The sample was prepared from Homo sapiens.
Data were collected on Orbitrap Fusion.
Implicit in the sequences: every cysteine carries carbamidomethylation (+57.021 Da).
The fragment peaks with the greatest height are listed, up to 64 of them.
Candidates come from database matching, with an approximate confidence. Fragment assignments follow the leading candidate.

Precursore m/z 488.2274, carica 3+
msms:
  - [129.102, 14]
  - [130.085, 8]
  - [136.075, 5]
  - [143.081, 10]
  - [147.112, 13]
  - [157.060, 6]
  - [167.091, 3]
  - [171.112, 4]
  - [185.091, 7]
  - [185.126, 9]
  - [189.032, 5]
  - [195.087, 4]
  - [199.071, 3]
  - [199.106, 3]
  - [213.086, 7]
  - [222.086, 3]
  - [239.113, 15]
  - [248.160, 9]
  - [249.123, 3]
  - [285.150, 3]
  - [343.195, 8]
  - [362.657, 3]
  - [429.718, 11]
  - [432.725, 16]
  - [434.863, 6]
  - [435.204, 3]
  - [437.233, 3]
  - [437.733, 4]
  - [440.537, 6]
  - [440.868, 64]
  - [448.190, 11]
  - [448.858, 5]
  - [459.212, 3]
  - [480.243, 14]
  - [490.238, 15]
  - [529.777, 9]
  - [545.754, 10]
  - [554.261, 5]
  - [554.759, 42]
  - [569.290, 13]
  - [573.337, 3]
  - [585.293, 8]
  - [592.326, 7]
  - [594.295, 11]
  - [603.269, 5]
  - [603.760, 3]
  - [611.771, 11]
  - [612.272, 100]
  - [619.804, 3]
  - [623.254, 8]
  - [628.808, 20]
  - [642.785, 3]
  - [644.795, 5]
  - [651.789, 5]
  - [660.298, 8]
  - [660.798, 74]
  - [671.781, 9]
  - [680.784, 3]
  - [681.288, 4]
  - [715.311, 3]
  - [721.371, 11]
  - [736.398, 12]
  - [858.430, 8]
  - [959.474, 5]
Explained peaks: y1 (185.126), y3 (343.195), y5 (569.290), y5++ (285.150), y7++ (432.725), y8++ (490.238), y9++ (554.759), y10++ (612.272), y11++ (660.798), y11+++ (440.868), b2 (143.081), y9-H2O++ (545.754), y10-H2O++ (603.269), y10-NH3++ (603.760), y11-H2O++ (651.789), internal PD-CO (185.091), internal PD (213.086)
Suggested sequence: AAPDEDR(+10)EPESAR(+10)
Assignment confidence: near certain
Mods: a heavy SILAC label on R7 and a heavy SILAC label on R13
Formula: C45[13C]12H91N11[15N]8O25
Calculated monoisotopic mass: 1461.6599 Da
Backbone bonds with an ion: 8 of 12
From protein: AT-rich interactive domain-containing protein 3A (ARID3A, Q99856)
Location: 41-53
Order not shown by the fragments: R7-E8, P9-E10, S11-A12